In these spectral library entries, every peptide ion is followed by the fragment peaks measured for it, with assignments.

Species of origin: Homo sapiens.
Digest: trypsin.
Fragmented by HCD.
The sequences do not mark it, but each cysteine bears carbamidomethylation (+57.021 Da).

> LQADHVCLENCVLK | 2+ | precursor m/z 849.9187
110.072 60 immonium H
120.081 16
129.102 100 y1-18
130.087 40 y1-17
131.118 42
133.043 42 immonium C(cam)
147.113 91 y1
169.097 26
175.119 29
186.124 37
225.123 23 b2-17
242.150 79 b2
260.197 85 y2
324.131 22 int(ADH)
371.155 17
394.174 20
424.284 20
440.278 20
442.294 33
457.210 18
458.291 27
460.307 52
481.207 30
519.299 22 y4
537.281 33 a5
565.272 61 b5
590.773 25 b10^2
599.281 23
607.346 21
609.354 32
621.356 21
625.261 26
625.783 16
627.369 42
633.340 31 y5
636.328 47
664.343 53 b6
665.333 19
670.789 37 b11^2
693.434 33
729.350 35 y12^2
762.381 27 y6
784.373 16 y13-18^2
784.867 26 y13-17^2
824.370 30 b7
832.372 32
840.908 21 prec-18^2
841.416 27 prec-17^2
875.467 22 y7
937.453 32 b8
1022.517 19
1035.498 100 y8
1052.536 21
1066.498 47 b9
1134.567 55 y9
1180.544 40 b10
1249.556 18
1271.618 27 y10
1328.717 21
1340.583 29 b11
1341.569 17
1386.642 19 y11
1439.642 29 b12
1457.698 37 y12
P(correct): 99%